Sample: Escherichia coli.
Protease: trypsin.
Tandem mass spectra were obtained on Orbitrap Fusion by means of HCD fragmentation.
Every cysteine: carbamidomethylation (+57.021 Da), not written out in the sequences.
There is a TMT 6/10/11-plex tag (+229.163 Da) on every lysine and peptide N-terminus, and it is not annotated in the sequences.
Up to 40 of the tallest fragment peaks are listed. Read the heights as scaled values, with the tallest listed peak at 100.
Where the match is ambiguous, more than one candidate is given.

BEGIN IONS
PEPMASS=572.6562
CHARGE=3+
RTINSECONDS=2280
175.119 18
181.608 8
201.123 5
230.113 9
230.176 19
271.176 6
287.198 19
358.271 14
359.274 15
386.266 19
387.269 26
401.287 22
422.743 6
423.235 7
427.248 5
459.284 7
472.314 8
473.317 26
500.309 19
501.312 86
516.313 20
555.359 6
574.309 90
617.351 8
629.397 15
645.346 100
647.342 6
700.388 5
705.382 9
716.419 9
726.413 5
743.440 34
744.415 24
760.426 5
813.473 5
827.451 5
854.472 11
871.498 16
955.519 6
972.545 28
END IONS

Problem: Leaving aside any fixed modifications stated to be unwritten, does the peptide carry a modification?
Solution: Nope.

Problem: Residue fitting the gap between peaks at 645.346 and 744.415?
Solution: The gap amounts to 99.069; the matching residue is valine (V) at residue mass 99.068.

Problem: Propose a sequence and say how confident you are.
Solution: GTADAVTQNLDIIR (0.99)

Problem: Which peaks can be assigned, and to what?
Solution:
b5	645.346
y6	743.440
y8	972.545
b6	744.415
y3	401.287
y4	516.313
y1	175.119
y7	871.498
y5	629.397
y7-NH3	854.472
int TQ	230.113
y2-NH3	271.176
b7-H2O	827.451
y6-NH3	726.413
int VT	201.123
y7-H2O^2	427.248

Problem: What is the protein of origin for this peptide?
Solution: Glucose-1-phosphate adenylyltransferase (glgC, P0A6V3), residues 116 to 129.